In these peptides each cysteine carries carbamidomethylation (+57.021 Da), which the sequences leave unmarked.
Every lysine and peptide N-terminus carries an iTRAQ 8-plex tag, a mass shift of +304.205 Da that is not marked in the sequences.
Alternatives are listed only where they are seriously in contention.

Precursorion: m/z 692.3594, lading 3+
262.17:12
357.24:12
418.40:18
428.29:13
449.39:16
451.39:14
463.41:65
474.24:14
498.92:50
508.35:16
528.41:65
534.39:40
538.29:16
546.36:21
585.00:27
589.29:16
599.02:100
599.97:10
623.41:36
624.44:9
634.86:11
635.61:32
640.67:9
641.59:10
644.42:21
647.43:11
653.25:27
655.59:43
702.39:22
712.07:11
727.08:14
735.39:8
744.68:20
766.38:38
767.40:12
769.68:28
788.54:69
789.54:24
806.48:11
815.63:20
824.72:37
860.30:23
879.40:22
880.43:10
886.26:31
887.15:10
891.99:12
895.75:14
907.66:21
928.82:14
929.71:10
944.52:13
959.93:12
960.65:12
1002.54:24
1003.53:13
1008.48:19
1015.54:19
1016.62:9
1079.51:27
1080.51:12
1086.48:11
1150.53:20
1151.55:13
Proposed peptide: IQELHAAEILDM[Oxidation]ESR
Posterior probability: 99%
Also possible: none
Chemical formula: C81[13C]7H147N24[15N]O30S
Calculated monoisotopic mass: 2074.0672 Da
Precursor mass error: -5.2 ppm
Explained intensity: 57%
Bonds covered: 11 of 14
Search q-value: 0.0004
Annotated peaks:
262.17:12 y2
357.24:12 unknown
418.40:18 b1
428.29:13 unknown
449.39:16 unknown
451.39:14 unknown
463.41:65 b5++
474.24:14 unknown
498.92:50 b6++
508.35:16 unknown
528.41:65 b2-H2O
534.39:40 b7++
538.29:16 y4
546.36:21 b2
585.00:27 unknown
589.29:16 unknown
599.02:100 b8++
599.97:10 unknown
623.41:36 unknown
624.44:9 unknown
634.86:11 unknown
635.61:32 unknown
640.67:9 unknown
641.59:10 unknown
644.42:21 y11++
647.43:11 a3
653.25:27 y5
655.59:43 b9++
702.39:22 unknown
712.07:11 b10++
727.08:14 unknown
735.39:8 unknown
744.68:20 unknown
766.38:38 y6
767.40:12 y6 iso1
769.68:28 b11++
788.54:69 b4
789.54:24 b4 iso1
806.48:11 unknown
815.63:20 unknown
824.72:37 unknown
860.30:23 unknown
879.40:22 y7
880.43:10 y7 iso1
886.26:31 unknown
887.15:10 unknown
891.99:12 unknown
895.75:14 unknown
907.66:21 b13++
928.82:14 unknown
929.71:10 unknown
944.52:13 unknown
959.93:12 unknown
960.65:12 unknown
1002.54:24 unknown
1003.53:13 unknown
1008.48:19 y8
1015.54:19 unknown
1016.62:9 unknown
1079.51:27 y9
1080.51:12 y9 iso1
1086.48:11 unknown
1150.53:20 y10
1151.55:13 y10 iso1

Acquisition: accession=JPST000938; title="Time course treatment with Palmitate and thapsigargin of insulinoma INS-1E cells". This one is from Rattus rattus. Recorded for this sample: material: INS-1E insulinoma cells; strain: INS-1E. Protease used: trypsin. Fragmentation: CID; instrument: LTQ Orbitrap Velos. Expect fragment mass errors of up to 0.5 m/z.